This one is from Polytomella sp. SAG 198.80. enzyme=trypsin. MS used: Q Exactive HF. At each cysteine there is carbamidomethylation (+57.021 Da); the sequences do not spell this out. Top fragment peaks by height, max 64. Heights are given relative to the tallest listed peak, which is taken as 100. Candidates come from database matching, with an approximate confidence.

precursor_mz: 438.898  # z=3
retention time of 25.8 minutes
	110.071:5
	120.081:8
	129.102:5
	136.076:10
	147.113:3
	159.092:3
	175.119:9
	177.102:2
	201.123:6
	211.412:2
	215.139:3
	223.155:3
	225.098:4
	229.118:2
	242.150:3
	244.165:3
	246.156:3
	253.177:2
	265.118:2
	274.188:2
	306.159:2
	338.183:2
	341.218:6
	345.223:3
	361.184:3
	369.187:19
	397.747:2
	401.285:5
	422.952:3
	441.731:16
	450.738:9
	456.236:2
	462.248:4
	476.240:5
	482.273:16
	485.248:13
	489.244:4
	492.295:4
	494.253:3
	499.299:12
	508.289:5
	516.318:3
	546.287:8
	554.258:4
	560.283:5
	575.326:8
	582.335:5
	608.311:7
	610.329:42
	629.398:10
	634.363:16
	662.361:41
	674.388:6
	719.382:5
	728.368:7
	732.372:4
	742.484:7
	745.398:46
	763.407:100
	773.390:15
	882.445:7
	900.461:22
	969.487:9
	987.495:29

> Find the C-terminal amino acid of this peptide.
R, arginine.

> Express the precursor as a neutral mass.
Neutral mass: 1313.672 Da; formula: (m/z − 1.00728) × 3.

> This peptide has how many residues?
It contains 11 residues.

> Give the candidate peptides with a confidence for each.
{"VDLSHTSLTWR": "99%"}

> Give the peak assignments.
763.41 [y6], 745.40 [y6-H2O], 662.36 [y5], 987.50 [y8], 900.46 [y7], 441.73 [y7-H2O 2+], 485.25 [y8-H2O 2+], 969.49 [y8-H2O], 450.74 [y7 2+], 175.12 [y1], 575.33 [y4], 608.31 [y10 2+], 882.45 [y7-H2O], 201.12 [int(LS)], 110.07 [H immonium], 462.25 [y3], 225.10 [int(SH)], 215.14 [int(LT)], 494.25 [y8 2+], 159.09 [W immonium], 338.18 [int(LSH)], 229.12 [int(DL)]